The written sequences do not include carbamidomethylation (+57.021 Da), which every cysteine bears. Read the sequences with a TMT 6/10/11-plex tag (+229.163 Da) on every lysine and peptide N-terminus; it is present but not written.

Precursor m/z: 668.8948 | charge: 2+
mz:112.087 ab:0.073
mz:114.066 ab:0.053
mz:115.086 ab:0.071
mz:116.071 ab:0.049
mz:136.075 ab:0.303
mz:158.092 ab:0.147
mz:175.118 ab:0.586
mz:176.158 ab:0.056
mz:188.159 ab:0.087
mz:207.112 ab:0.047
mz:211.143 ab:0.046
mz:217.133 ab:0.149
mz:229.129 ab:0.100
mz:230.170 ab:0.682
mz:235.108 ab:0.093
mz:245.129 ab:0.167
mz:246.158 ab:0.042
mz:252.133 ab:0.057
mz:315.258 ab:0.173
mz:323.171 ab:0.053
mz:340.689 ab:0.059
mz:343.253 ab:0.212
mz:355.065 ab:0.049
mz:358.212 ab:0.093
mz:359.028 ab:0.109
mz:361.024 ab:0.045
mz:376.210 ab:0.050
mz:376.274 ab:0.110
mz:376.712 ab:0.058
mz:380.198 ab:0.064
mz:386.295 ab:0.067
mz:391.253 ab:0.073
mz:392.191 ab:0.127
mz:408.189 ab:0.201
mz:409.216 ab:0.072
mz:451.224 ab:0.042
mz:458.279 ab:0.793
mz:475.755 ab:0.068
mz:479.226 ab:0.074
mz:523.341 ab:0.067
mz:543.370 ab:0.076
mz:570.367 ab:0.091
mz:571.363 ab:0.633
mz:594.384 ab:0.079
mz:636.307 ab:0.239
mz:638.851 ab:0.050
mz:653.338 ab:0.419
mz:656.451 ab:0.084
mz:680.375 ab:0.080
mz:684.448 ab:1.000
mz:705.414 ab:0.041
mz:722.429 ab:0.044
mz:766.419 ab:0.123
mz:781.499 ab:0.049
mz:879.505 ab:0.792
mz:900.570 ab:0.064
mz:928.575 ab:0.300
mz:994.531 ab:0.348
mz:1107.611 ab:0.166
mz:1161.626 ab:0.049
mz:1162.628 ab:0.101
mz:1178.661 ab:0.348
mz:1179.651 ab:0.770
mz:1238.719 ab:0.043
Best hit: LDLLPFYAR
Match probability: 0.99
Formula: C62[13C]4H102N13[15N]O15
Calculated monoisotopic mass: 1335.7754 Da
Mass error: -0.2 ppm
Matched intensity: 73%
Backbone bonds with an ion: 8 of 8
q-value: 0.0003
Protein: Regulator of nonsense transcripts 2 (UPF2, A0A8V0XJ43)
Neutral mass: 1335.775 Da
Ions assigned:
| m/z | ion |
|---|---|
| 684.448 | b4 |
| 458.279 | b2 |
| 879.505 | y7 |
| 230.170 | tag ion |
| 571.363 | b3 |
| 175.118 | y1 |
| 653.338 | y5 |
| 994.531 | y8 |
| 136.075 | immonium Y |
| 928.575 | b6 |
| 636.307 | y5-NH3 |
| 343.253 | b1 |
| 408.189 | internal PFY |
| 315.258 | a1 |
| 245.129 | internal PF |
| 217.133 | internal PF-CO |
| 158.092 | y1-NH3 |
| 392.191 | y3-NH3 |
| 766.419 | y6 |
| 229.129 | y2-NH3 |
| 235.108 | internal YA |
| 358.212 | internal LPF |
| 656.451 | a4 |
| 543.370 | a3 |
| 479.226 | internal PFYA |
| 112.087 | immonium R-NH3 |
| 409.216 | y3 |
| 900.570 | a6 |
| 781.499 | b5 |
| 207.112 | internal YA-CO |
| 211.143 | internal LP |
| 246.158 | y2 |

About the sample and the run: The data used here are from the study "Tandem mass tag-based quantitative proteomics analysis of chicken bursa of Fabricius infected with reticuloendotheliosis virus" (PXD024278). The sample was prepared from Gallus gallus. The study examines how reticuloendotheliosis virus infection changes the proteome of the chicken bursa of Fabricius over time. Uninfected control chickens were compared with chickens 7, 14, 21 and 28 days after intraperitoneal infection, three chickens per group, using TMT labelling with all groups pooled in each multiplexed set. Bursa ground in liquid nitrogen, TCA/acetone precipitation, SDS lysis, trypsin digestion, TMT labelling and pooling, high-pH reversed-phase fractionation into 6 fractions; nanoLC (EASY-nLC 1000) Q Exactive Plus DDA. Sample conditions: strain: specific-pathogen-free chicken; material: bursa of Fabricius; fraction: 5. Peptides were generated by digestion with trypsin. The fragmentation method was HCD, and the measurements were made on Q Exactive Plus.